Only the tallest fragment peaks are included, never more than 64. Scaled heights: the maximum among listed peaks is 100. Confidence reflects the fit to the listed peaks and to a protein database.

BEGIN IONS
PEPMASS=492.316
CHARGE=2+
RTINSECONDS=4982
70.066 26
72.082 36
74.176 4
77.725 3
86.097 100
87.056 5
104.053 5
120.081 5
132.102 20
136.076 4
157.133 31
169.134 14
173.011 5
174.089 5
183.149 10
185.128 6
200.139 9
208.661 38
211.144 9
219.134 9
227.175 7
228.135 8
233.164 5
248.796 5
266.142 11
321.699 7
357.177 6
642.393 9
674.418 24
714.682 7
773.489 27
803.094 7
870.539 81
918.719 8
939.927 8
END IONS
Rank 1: LPVSRLVSL
Estimated probability: 0.99
Calculated mass: 982.6175 Da
Backbone bonds with an ion: 5 of 8
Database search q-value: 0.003
Source protein: Proteasome subunit alpha type-1 (PSMA1, P25786)
Residues: 103-111
Organism: Homo sapiens
Observed mass: 982.617 Da
Stretches of unproven order: S4-V7
Peaks accounted for: y(1) 132.102, y(2) 219.134, y(6) 674.418, y(7) 773.489, y(8) 870.539, b(2) 211.144, a(2) 183.149, P immonium 70.066, V immonium 72.082, L/I immonium 86.097

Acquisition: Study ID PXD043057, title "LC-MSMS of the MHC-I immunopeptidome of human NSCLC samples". organism=Homo sapiens. Recorded for this sample: material: lung tumor tissue; clinical group: non-small cell lung carcinoma; extract: MHC class I immunoprecipitation (W6/32), eluted peptides. Protease digestion: not performed. Instrument = orbitrap.